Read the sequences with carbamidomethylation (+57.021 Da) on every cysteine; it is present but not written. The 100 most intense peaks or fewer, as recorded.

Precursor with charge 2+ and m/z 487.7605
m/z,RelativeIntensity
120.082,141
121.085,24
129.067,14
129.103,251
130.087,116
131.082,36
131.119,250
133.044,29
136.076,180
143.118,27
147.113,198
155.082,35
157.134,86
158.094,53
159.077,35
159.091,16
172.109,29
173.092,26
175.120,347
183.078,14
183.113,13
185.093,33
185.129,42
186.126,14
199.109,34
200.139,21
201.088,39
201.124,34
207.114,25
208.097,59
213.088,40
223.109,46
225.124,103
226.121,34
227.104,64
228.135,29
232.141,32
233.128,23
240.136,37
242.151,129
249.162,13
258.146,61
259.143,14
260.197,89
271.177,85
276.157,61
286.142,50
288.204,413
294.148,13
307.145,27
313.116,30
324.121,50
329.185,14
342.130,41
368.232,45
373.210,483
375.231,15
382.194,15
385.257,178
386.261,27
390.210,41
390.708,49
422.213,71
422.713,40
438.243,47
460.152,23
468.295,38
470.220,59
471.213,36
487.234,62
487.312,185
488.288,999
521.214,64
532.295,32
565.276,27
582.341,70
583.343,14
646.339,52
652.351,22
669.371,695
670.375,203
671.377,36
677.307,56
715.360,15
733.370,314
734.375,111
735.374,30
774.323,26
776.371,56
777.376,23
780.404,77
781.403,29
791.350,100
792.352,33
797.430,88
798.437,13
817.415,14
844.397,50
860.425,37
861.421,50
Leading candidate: LQSNM(ox)PLR - 0.99
Molecular formula: C40H71N13O13S
Theoretical neutral mass: 973.5015 Da
Precursor error: +5.1 ppm
Intensity explained: 39%
Cleavages seen: 7 of 7
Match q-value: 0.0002
From protein: Mevalonate kinase (At5g27450, P46086)
Stretches of unproven order: none
What each peak is: y1 (175.12), y2 (288.20), y3 (385.26), y4 (532.30), y5 (646.34), y6 (733.37), y7 (861.42), b2 (242.15), b3 (329.19), y1-NH3 (158.09), y2-NH3 (271.18), y3-NH3 (368.23), y4-CH4SO (468.30), y5-CH4SO (582.34), y6-CH4SO (669.37), y6-H2O (715.36), y7-CH4SO (797.43), y7-NH3 (844.40), y7-H2O++ (422.21), b2-NH3 (225.12), y3 isotope (386.26), y7-H2O++ isotope (422.71), y5-CH4SO isotope (583.34), y6-CH4SO isotope (670.38), y6-CH4SO 2nd isotope (671.38), y6 isotope (734.38), y6 2nd isotope (735.37), y7-CH4SO isotope (798.44)

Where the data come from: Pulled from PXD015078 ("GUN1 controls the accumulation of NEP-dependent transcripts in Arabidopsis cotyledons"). The sample under study is from Arabidopsis thaliana. Conditions of this sample: strain: Col-0; genotype: wild type; material: seedlings (cotyledons); treatment: none (no lincomycin); time: 6 days after sowing; extract: soluble protein fraction. Peptides were generated by digestion with trypsin. The experiment used Q Exactive as its mass spectrometer.